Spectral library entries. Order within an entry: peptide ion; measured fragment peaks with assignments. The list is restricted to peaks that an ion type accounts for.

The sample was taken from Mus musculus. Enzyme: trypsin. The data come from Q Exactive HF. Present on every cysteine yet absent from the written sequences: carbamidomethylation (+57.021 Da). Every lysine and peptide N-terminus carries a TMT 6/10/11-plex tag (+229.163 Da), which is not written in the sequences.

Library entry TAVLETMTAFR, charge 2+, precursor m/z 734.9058
m/z: 120.081 | ab: 23 | label: imm(F)
m/z: 158.093 | ab: 9 | label: y1-NH3
m/z: 175.119 | ab: 30 | label: y1
m/z: 230.170 | ab: 100 | label: cleaved tag
m/z: 303.223 | ab: 7 | label: a1
m/z: 305.160 | ab: 13 | label: y2-NH3
m/z: 331.217 | ab: 11 | label: b1
m/z: 344.181 | ab: 2 | label: internal-LET
m/z: 374.260 | ab: 7 | label: a2
m/z: 402.255 | ab: 24 | label: b2
m/z: 473.328 | ab: 7 | label: a3
m/z: 494.273 | ab: 3 | label: y4
m/z: 501.324 | ab: 26 | label: b3
m/z: 614.408 | ab: 16 | label: b4
m/z: 625.312 | ab: 3 | label: y5
m/z: 715.456 | ab: 3 | label: a5
m/z: 726.361 | ab: 13 | label: y6
m/z: 743.450 | ab: 22 | label: b5
m/z: 826.487 | ab: 8 | label: b6-H2O
m/z: 844.498 | ab: 13 | label: b6
m/z: 968.491 | ab: 3 | label: y8
m/z: 975.542 | ab: 2 | label: b7
m/z: 1138.592 | ab: 8 | label: y10
Estimated probability: 99%

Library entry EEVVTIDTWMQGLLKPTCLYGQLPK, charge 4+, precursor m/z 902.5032
m/z: 136.076 | ab: 10 | label: imm(Y)
m/z: 159.092 | ab: 49 | label: imm(W)
m/z: 186.087 | ab: 7 | label: internal-QG
m/z: 187.144 | ab: 8 | label: internal-TI-CO
m/z: 197.129 | ab: 9 | label: internal-TI-H2O
m/z: 215.139 | ab: 10 | label: internal-TI
m/z: 230.170 | ab: 100 | label: cleaved tag
m/z: 312.156 | ab: 6 | label: internal-TID-H2O
m/z: 330.166 | ab: 7 | label: internal-TID
m/z: 359.138 | ab: 8 | label: internal-PTC
m/z: 376.276 | ab: 72 | label: y1
m/z: 471.350 | ab: 5 | label: internal-LK
m/z: 472.223 | ab: 6 | label: internal-PTCL
m/z: 473.329 | ab: 97 | label: y2
m/z: 488.255 | ab: 17 | label: b2
m/z: 586.413 | ab: 9 | label: y3
m/z: 587.324 | ab: 24 | label: b3
m/z: 641.454 | ab: 12 | label: internal-GLLK
m/z: 686.393 | ab: 28 | label: b4
m/z: 769.430 | ab: 18 | label: b5-H2O
m/z: 771.493 | ab: 12 | label: y5
m/z: 787.440 | ab: 26 | label: b5
m/z: 882.017 | ab: 6 | label: y11++
m/z: 882.517 | ab: 9 | label: b6-H2O
m/z: 900.524 | ab: 7 | label: b6
m/z: 934.557 | ab: 9 | label: y6
m/z: 1015.551 | ab: 23 | label: b7
m/z: 1098.589 | ab: 19 | label: b8-H2O
m/z: 1116.598 | ab: 17 | label: b8
m/z: 1405.778 | ab: 6 | label: y10
Estimated probability: 99%

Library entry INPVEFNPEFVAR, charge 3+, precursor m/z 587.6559
m/z: 120.081 | ab: 41 | label: imm(F)
m/z: 158.093 | ab: 3 | label: y1-NH3
m/z: 169.134 | ab: 5 | label: internal-PV-CO
m/z: 175.119 | ab: 15 | label: y1
m/z: 197.129 | ab: 1 | label: internal-PV
m/z: 199.108 | ab: 7 | label: internal-PE-CO
m/z: 212.103 | ab: 2 | label: internal-NP
m/z: 219.149 | ab: 2 | label: internal-FV-CO
m/z: 227.103 | ab: 17 | label: internal-PE
m/z: 229.129 | ab: 5 | label: y2-NH3
m/z: 230.170 | ab: 45 | label: cleaved tag
m/z: 246.157 | ab: 4 | label: y2
m/z: 247.144 | ab: 2 | label: internal-FV
m/z: 249.124 | ab: 2 | label: internal-EF-CO
m/z: 259.108 | ab: 1 | label: internal-EF-H2O
m/z: 262.119 | ab: 2 | label: internal-FN
m/z: 277.118 | ab: 3 | label: internal-EF
m/z: 315.259 | ab: 13 | label: a1
m/z: 343.254 | ab: 26 | label: b1
m/z: 345.224 | ab: 4 | label: y3
m/z: 359.697 | ab: 2 | label: y6++
m/z: 374.171 | ab: 11 | label: internal-PEF
m/z: 429.302 | ab: 5 | label: a2
m/z: 457.297 | ab: 100 | label: b2
m/z: 473.240 | ab: 2 | label: internal-PVEF
m/z: 492.293 | ab: 13 | label: y4
m/z: 554.351 | ab: 8 | label: b3
m/z: 603.325 | ab: 3 | label: y5-H2O
m/z: 621.336 | ab: 5 | label: y5
m/z: 625.425 | ab: 7 | label: a4
m/z: 653.418 | ab: 8 | label: b4
m/z: 701.361 | ab: 1 | label: y6-NH3
m/z: 718.388 | ab: 19 | label: y6
m/z: 754.467 | ab: 4 | label: a5
m/z: 782.461 | ab: 12 | label: b5
m/z: 815.403 | ab: 2 | label: y7-NH3
m/z: 832.433 | ab: 2 | label: y7
m/z: 1108.543 | ab: 2 | label: y9
Estimated probability: 99%

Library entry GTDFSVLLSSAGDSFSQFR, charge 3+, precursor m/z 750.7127
m/z: 120.081 | ab: 55 | label: imm(F)
m/z: 158.093 | ab: 13 | label: y1-NH3
m/z: 175.119 | ab: 31 | label: y1
m/z: 207.113 | ab: 9 | label: internal-FS-CO
m/z: 216.098 | ab: 12 | label: internal-SQ
m/z: 230.170 | ab: 43 | label: cleaved tag
m/z: 235.108 | ab: 8 | label: internal-FS
m/z: 244.093 | ab: 8 | label: internal-AGD
m/z: 260.088 | ab: 5 | label: internal-GDS
m/z: 305.161 | ab: 12 | label: y2-NH3
m/z: 322.187 | ab: 13 | label: y2
m/z: 450.246 | ab: 5 | label: y3
m/z: 503.266 | ab: 62 | label: b3
m/z: 537.278 | ab: 13 | label: y4
m/z: 650.335 | ab: 29 | label: b4
m/z: 684.347 | ab: 8 | label: y5
m/z: 709.372 | ab: 19 | label: a5
m/z: 719.356 | ab: 78 | label: b5-H2O
m/z: 737.367 | ab: 100 | label: b5
m/z: 771.379 | ab: 48 | label: y6
m/z: 808.441 | ab: 35 | label: a6
m/z: 818.425 | ab: 17 | label: b6-H2O
m/z: 836.435 | ab: 92 | label: b6
m/z: 886.407 | ab: 6 | label: y7
m/z: 921.525 | ab: 6 | label: a7
m/z: 943.427 | ab: 26 | label: y8
m/z: 949.519 | ab: 33 | label: b7
m/z: 1014.464 | ab: 10 | label: y9
m/z: 1101.496 | ab: 8 | label: y10
m/z: 1188.529 | ab: 14 | label: y11
Estimated probability: 99%